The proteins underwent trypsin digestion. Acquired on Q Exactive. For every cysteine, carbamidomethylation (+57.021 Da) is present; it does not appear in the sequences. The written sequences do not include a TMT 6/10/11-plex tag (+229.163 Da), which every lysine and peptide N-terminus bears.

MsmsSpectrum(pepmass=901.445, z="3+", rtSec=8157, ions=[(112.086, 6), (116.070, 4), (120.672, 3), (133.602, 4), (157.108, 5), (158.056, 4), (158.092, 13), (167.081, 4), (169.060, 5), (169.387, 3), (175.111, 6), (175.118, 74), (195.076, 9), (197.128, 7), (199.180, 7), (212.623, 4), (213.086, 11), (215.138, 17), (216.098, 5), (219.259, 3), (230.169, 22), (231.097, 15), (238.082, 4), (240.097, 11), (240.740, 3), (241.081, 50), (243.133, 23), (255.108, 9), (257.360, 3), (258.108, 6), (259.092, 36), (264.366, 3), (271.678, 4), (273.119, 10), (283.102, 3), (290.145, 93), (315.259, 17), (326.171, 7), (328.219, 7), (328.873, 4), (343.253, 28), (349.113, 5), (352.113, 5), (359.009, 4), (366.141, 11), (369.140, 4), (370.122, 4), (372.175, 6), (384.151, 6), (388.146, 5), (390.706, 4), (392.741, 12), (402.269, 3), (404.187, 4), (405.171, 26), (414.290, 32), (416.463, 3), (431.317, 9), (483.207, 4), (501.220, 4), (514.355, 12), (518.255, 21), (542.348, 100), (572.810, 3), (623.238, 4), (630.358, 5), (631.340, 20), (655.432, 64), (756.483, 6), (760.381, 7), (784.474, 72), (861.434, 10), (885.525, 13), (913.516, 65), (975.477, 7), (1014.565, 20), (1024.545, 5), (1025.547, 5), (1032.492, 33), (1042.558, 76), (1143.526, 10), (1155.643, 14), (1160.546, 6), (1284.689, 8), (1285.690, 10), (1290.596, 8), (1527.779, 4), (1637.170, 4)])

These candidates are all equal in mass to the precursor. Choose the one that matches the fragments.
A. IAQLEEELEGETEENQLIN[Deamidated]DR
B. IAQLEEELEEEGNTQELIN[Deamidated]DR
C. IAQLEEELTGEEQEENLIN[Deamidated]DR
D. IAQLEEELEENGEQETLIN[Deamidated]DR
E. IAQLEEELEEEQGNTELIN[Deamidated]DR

Answer: E

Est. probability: 99%
Fragment annotation: y1 at 175.118, y2 at 290.145, y3 at 405.171, y4 at 518.255, y5 at 631.340, y6 at 760.381, y7 at 861.434, y8 at 975.477, y9 at 1032.492, y10 at 1160.546, b1 at 343.253, b2 at 414.290, b3 at 542.348, b4 at 655.432, b5 at 784.474, b6 at 913.516, b7 at 1042.558, b8 at 1155.643, b9 at 1284.689, y1-18 at 157.108, y1-17 at 158.092, y2-17 at 273.119, y3-17 at 388.146, y10-17 at 1143.526, b7-18 at 1024.545, a1 at 315.259, a3 at 514.355, a5 at 756.483, a6 at 885.525, a7 at 1014.565, internal TE-18 at 213.086, internal LE-28 at 215.138, internal NT at 216.098, internal TE at 231.097, internal EQ-18 at 240.097, internal EE-18 at 241.081, internal LE at 243.133, internal EQ at 258.108, internal EE at 259.092, internal LEE at 372.175, internal LEEE at 501.220, imm(R-17) at 112.086, intact tag at 230.169, b7-18 isotope at 1025.547, b9 isotope at 1285.690